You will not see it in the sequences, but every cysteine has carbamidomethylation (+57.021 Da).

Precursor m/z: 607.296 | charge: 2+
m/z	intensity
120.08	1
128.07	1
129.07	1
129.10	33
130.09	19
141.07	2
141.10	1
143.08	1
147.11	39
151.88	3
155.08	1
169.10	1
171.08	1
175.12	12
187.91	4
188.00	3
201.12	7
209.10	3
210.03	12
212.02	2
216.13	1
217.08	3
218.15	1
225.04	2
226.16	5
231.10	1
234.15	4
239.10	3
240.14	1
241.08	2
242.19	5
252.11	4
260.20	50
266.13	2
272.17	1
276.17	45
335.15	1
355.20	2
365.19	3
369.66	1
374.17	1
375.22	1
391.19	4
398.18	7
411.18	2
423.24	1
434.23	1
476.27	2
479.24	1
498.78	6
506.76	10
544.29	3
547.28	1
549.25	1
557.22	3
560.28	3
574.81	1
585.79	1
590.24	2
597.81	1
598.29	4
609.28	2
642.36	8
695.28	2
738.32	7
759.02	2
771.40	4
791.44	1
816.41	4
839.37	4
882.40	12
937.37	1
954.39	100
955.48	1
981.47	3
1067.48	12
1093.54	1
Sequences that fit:
1. SN[Ammonia-loss]GRPNETDIK, probability 55%
What each peak is: 129.10 -> y1-H2O, 130.09 -> y1-NH3, 147.11 -> y1, 217.08 -> int(TD), 231.10 -> int(ET), 242.19 -> y2-H2O, 260.20 -> y2, 369.66 -> b7²⁺, 375.22 -> y3, 398.18 -> b4, 411.18 -> b8-H2O²⁺, 476.27 -> y4, 506.76 -> y9-NH3²⁺, 557.22 -> int(PNETD), 598.29 -> precursor-H2O²⁺, 609.28 -> b6, 738.32 -> b7, 816.41 -> y7, 839.37 -> b8, 937.37 -> b9-NH3, 954.39 -> b9, 955.48 -> y8-NH3, 1067.48 -> b10

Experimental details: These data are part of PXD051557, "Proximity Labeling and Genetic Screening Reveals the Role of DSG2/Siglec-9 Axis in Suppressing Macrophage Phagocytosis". The analysed material came from Homo sapiens. Sample details: strain: A375 melanoma cell line; material: cells; extract: streptavidin enrichment of biotinylated proteins. Proteolysis: trypsin. The spectra come from Q Exactive, and fragmentation was by HCD.